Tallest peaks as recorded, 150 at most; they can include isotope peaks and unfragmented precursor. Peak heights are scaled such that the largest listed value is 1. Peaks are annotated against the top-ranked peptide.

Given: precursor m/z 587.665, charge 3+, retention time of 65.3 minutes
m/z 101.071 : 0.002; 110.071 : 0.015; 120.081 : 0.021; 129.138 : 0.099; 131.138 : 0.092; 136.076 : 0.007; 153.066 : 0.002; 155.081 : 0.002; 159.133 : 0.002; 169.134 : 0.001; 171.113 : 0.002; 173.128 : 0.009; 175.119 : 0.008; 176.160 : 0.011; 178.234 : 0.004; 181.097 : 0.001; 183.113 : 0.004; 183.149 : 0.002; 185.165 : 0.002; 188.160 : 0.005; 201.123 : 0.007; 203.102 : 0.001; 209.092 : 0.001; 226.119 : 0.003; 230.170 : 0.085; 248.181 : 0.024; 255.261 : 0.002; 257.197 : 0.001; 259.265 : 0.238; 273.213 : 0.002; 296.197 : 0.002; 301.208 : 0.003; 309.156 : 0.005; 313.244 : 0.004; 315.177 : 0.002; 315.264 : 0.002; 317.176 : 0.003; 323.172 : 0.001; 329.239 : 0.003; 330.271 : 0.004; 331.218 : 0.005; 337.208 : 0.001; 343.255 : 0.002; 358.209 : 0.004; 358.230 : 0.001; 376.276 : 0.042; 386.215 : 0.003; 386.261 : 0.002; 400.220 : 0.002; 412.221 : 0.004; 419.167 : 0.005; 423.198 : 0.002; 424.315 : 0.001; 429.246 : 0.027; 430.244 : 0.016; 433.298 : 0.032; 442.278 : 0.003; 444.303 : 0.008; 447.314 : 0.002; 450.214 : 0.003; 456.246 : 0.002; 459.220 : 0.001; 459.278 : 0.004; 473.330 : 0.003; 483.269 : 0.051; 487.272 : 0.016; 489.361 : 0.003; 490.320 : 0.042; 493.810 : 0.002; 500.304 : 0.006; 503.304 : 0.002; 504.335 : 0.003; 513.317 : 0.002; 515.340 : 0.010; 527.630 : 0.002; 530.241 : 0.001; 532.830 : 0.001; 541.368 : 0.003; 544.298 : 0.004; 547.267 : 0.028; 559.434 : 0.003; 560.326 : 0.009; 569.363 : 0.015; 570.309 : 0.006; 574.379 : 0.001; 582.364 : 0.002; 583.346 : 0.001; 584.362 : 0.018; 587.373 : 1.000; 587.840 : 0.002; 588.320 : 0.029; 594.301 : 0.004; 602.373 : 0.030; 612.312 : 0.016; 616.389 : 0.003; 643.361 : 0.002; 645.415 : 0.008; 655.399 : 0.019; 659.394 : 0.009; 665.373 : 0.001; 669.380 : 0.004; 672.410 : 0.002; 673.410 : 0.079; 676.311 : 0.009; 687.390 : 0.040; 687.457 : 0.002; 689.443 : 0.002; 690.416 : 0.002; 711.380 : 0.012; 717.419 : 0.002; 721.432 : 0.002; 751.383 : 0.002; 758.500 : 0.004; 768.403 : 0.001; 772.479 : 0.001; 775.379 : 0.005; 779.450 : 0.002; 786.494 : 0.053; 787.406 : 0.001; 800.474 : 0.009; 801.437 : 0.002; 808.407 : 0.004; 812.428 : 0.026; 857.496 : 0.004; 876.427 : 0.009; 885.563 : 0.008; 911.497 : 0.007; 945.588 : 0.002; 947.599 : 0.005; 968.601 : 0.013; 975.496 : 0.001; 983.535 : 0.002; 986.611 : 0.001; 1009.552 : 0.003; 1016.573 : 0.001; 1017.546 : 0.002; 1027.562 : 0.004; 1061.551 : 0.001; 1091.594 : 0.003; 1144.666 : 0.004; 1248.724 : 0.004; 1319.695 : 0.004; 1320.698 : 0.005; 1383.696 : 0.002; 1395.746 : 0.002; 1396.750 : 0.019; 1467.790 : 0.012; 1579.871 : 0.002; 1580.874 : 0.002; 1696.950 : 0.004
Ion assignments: 175.12: y1, 450.21: y4, 547.27: y5, 676.31: y6, 775.38: y7, 876.43: y8, 975.50: y9, 331.22: b1, 444.30: b2, 515.34: b3, 602.37: b4, 673.41: b5, 786.49: b6, 885.56: b7, 986.61: b8, 153.07: y2-NH3^2, 386.22: y4-CH4SO, 483.27: y5-CH4SO, 530.24: y5-NH3, 612.31: y6-CH4SO, 711.38: y7-CH4SO, 812.43: y8-CH4SO, 911.50: y9-CH4SO, 584.36: b4-H2O, 655.40: b5-H2O, 968.60: b8-H2O, 574.38: a4, 645.42: a5, 758.50: a6, 226.12: int PGA, 230.17: whole tag, 129.14: tag reporter, 131.14: tag reporter
Sequence: [TMT6plex]-TIASALVTVEPGAM[Oxidation]R [high]
Modified residues: a TMT 6/10/11-plex tag on the N-terminus and oxidation on M14
Molecular formula: C73[13C]4H134N19[15N]O24S
Backbone bonds with an ion: 12 of 14
Source protein: Oxalate decarboxylase OxdC (oxdC, O34714)
Protein positions: 256-270
Precursor neutral mass: 1759.973 Da
Order taken from the database: G12-M14

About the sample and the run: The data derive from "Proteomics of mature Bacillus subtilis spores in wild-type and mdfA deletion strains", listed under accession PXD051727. The origin of the sample is Bacillus subtilis PY79. Peptides were generated by digestion with trypsin. Spectra from Orbitrap Fusion.